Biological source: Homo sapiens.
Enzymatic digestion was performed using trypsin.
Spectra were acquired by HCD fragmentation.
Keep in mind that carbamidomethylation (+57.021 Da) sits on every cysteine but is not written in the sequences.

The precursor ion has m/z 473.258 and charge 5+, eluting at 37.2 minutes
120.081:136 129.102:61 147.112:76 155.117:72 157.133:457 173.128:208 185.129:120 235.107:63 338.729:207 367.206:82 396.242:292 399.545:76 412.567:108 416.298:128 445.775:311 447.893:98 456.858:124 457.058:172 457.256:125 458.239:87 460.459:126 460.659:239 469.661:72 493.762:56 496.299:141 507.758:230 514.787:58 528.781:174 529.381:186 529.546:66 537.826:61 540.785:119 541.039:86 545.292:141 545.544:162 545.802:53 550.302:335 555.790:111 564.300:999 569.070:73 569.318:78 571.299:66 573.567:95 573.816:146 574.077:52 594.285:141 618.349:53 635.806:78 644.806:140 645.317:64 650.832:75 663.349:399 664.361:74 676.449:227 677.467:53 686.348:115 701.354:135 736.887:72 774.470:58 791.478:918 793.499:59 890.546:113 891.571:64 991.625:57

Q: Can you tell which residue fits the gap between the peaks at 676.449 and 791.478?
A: The spacing comes out at 115.029. That corresponds to aspartate (D), residue mass 115.027.

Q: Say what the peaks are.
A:
564.300,b10^2
791.478,y6
157.133,a2
445.775,y7^2
396.242,y6^2
460.659,p-CH4SO^5+i
507.758,b9^2
676.449,y5
338.729,y5^2
529.381,y4
496.299,y8^2
120.081,immonium F
416.298,y3
460.459,p-CH4SO^5
185.129,b2
686.348,b12^2
890.546,y7
555.790,b10-NH3^2
412.567,y10^3
569.318,b5
147.112,y1
469.661,p-H2O^5
129.102,y1-H2O
618.349,y10^2

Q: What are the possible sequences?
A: ALNRNSDRSIPM(ox)TVDFIRLK (prob. 0.99)

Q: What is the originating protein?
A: Hypoxanthine-guanine phosphoribosyltransferase (HPRT1, P00492), residues 84 to 103.

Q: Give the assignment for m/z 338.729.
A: mz=338.729; ion=y5^2; description=the last 5 residues (FIRLK), charge 2+

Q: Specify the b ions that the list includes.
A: b2, b5, b9, b10 and b12.